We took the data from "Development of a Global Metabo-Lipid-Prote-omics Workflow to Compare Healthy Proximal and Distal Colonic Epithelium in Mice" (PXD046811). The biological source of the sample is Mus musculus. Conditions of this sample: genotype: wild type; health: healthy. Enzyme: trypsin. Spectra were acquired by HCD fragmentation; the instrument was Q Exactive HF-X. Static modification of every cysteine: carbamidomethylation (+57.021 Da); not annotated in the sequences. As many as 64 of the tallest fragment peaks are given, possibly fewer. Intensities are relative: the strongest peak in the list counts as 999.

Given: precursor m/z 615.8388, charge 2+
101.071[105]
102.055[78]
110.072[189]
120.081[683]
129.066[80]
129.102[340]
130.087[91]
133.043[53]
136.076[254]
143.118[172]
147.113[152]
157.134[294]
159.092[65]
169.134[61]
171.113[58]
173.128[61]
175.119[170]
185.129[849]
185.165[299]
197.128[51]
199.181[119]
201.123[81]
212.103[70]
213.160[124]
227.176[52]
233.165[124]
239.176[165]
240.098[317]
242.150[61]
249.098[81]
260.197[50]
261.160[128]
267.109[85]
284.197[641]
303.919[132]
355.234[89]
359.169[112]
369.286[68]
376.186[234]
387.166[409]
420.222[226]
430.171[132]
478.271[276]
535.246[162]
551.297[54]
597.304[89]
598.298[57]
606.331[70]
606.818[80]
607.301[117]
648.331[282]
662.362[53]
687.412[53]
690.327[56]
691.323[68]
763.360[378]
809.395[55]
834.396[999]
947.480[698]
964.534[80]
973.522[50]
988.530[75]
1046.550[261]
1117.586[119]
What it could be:
1. IAVIADLDTGSR (0.99)
Formula: C52H91N15O19; Bonds covered: 9 of 11; Protein match: Soluble calcium-activated nucleotidase 1 (Cant1, Q8VCF1); Taxon: Mus musculus; Order taken from the database: T9-S11
Fragment assignments:
- y1, 175.119
- y4, 420.222
- y5, 535.246
- y6, 648.331
- y7, 763.360
- y8, 834.396
- y9, 947.480
- y10, 1046.550
- y11, 1117.586
- b2, 185.129
- b3, 284.197
- a2, 157.134
- internal-AV-28, 143.118
- internal-AV, 171.113
- internal-VI-28, 185.165
- internal-VI, 213.160
- internal-AVIA, 355.234